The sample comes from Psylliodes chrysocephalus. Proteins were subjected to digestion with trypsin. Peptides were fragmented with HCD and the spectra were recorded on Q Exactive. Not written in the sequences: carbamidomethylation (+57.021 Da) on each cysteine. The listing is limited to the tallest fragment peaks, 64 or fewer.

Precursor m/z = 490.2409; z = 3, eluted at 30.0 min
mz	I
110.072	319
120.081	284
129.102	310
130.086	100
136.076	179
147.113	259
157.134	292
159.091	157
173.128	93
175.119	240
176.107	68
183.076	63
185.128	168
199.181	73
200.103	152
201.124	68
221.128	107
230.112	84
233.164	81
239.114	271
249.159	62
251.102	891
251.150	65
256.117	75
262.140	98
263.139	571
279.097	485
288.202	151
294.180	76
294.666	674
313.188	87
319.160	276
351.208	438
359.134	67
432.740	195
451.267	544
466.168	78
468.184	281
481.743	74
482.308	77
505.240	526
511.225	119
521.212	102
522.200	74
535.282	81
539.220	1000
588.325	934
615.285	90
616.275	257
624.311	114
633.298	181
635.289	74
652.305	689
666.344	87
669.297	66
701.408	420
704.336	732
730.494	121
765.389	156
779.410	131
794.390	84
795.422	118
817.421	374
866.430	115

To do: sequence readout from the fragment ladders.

The neutral mass calculated from the precursor m/z 490.2409 and charge 3+ is 1467.701 Da.

y series, C-terminal residue first, counted from water plus a proton (19.018):
y1 147.113: +128.095 = K
y2 262.140: +115.027 = D
y3 319.160: +57.020 = G
y4 505.240: +186.080 = W
y5 633.298: +128.058 = Q
y6 704.336: +71.038 = A
y7 817.421: +113.085 = L/I
Whole peptide (MH+) minus the last y ion: 651.29 = a gap of unknown composition

b series, N-terminal end first, starting from the mass of a proton (1.007):
b2 239.114: +238.107 = a gap (could be H + T, in either order)
b4 468.184: +229.070 = a gap (could be D + N, in either order)
b5 539.220: +71.036 = A
b6 652.305: +113.085 = L/I
b7 765.389: +113.084 = L/I

That gives {238.107}{229.070}ALLAQWGDK; these steps do not settle the rest. L is written for L/I.

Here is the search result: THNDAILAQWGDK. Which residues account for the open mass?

TH accounts for the 238.107 gap (calc. 238.107).
ND accounts for the 229.070 gap (calc. 229.070).
The peptide's calculated mass is 1467.711 Da.

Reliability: probable, 90%
Peaks accounted for:
110.072: H immonium
129.102: y1-H2O
130.086: y1-NH3
147.113: y1
159.091: W immonium
239.114: b2
262.140: y2
313.188: internal LAQ
319.160: y3
359.134: internal WGD
468.184: b4
505.240: y4
511.225: a5
521.212: b5-H2O
539.220: b5
615.285: y5-H2O
616.275: y5-NH3
624.311: a6
633.298: y5
652.305: b6
704.336: y6
765.389: b7
817.421: y7